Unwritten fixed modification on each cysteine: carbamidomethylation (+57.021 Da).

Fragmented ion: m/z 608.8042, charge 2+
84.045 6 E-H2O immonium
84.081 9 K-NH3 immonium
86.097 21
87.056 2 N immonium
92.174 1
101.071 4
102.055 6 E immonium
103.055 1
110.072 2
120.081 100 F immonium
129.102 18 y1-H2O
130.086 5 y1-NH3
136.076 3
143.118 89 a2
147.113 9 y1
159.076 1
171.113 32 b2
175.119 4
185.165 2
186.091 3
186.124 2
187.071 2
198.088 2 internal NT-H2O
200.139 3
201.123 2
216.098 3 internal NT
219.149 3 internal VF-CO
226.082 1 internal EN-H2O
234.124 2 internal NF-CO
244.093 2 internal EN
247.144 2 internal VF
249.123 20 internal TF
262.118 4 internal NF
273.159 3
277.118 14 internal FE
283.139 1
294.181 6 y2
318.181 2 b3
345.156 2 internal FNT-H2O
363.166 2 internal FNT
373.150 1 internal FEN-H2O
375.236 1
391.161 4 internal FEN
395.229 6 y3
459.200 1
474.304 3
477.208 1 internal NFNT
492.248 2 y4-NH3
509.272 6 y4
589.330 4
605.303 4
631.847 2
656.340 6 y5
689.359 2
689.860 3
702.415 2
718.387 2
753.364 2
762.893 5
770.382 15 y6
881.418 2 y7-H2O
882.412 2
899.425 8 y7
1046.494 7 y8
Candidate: AVFENFNTFK
Match confidence: 99%
PTMs: none
Elemental formula: C58H81N13O16
Monoisotopic mass: 1215.5924 Da
Bond coverage: 8 of 9
From protein: Exported protein (VSAL_I0356, B6EL36)
Neutral mass: 1215.594 Da

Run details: Source organism: Aliivibrio salmonicida LFI1238. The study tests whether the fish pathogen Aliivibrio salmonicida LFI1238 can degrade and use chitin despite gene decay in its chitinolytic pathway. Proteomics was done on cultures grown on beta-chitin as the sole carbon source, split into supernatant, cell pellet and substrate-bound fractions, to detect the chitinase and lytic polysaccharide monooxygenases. The sample: strain: LFI1238; medium: minimal medium with 1% beta-chitin as sole carbon source; time: mid-exponential phase. Cleaved with trypsin. Instrument used: Q Exactive. Fragmentation used: HCD.